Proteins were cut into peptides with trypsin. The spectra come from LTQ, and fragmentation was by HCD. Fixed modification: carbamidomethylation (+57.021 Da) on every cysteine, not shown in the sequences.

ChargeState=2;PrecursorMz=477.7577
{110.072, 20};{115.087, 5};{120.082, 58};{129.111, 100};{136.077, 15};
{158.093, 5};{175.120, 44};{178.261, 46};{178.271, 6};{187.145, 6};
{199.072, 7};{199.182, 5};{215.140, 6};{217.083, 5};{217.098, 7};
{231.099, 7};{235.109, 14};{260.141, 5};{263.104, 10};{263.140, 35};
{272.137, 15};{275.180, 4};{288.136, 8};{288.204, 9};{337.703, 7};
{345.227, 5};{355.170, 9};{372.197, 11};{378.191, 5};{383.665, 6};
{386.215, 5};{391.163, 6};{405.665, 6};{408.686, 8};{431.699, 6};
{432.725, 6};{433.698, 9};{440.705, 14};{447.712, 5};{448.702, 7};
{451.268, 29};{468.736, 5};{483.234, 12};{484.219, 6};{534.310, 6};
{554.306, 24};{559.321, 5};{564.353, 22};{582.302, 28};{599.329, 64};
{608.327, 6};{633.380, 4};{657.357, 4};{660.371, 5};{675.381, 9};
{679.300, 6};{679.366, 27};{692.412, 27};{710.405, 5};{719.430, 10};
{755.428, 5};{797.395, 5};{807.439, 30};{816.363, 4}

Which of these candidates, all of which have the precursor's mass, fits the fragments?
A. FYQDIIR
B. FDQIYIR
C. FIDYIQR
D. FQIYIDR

B, FDQIYIR. Matched b and y ions per candidate: 3 for A, 8 for B, 2 for C and 3 for D.

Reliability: high
Assignments: imm(F) = 120.082; imm(Y) = 136.077; y1-NH3 = 158.093; y1 = 175.120; a2 = 235.109; b2 = 263.104; y2 = 288.204; b3 = 391.163; y3 = 451.268; y4 = 564.353; y5-NH3 = 675.381; y5 = 692.412; y6 = 807.439